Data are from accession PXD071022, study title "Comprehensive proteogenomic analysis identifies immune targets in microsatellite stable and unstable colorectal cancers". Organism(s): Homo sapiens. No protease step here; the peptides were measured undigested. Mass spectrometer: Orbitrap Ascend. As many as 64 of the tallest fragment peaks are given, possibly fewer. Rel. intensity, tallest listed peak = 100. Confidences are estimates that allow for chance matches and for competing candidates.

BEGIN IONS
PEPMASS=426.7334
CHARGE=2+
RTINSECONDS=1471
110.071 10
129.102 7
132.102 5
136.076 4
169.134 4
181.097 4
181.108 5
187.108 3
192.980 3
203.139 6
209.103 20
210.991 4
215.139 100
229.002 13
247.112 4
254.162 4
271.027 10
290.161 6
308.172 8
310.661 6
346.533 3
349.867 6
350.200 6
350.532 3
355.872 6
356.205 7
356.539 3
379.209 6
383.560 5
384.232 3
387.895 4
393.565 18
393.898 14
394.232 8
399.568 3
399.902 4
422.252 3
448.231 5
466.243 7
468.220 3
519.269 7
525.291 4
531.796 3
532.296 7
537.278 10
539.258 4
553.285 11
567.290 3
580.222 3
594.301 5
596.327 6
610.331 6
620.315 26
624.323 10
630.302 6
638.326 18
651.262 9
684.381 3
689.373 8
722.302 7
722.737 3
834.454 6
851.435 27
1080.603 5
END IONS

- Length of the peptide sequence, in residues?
  9 residues.

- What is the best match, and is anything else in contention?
  HAVASATPV
Reliability: almost certain, 99%

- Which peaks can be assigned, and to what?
  y_2 = 215.139 | b_2 = 209.103 | b_3 = 308.172 | b_4 = 379.209 | b_5 = 466.243 | b_6 = 537.278 | b_7 = 638.326 | b_3-H2O = 290.161 | b_5-H2O = 448.231 | b_6-H2O = 519.269 | b_7-H2O = 620.315 | b_7-H2O++ = 310.661 | a_2 = 181.108 | a_7 = 610.331 | imm H = 110.071

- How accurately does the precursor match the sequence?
  Theory gives m/z 426.7323; the error is then +2.5 ppm.